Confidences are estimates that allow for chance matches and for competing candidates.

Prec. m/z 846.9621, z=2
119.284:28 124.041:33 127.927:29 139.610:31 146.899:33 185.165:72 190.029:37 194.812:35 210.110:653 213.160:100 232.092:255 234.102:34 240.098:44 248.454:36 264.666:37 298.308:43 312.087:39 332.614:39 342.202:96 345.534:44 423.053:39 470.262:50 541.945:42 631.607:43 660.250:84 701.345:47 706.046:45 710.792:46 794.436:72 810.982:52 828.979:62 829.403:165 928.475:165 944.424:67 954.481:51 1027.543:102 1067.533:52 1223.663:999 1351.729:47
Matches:
#1 VLEQPVVVQSVGTDGR[Label:13C(6)15N(4)] - 90%
Chemical formula: C66[13C]6H123N17[15N]4O25 | Calculated mass: 1691.9082 Da | Mass error: +0.9 ppm | Share of listed intensity explained: 47% | Bonds covered: 7 of 15 | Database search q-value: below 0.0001 | Species: Homo sapiens | Stretches of unproven order: V1-L2, P5-V6, S10-R16
Assigned peaks: 185.17 a(2), 213.16 b(2), 342.20 b(3), 470.26 b(4), 701.35 y(7), 829.40 y(8), 928.48 y(9), 1027.54 y(10), 1223.66 y(12), 1351.73 y(13)

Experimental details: The specimen is from Homo sapiens. The sample: strain: Jurkat T cells with heavy-labelled Raji B cells; material: PD-1-OST affinity-purified complexes from cell lysate; extract: Strep-Tactin affinity purification. Proteins were proteolysed with trypsin. Acquired on Orbitrap Fusion Lumos. Where isotope peaks gave a fragment's charge, it was converted to its singly charged m/z.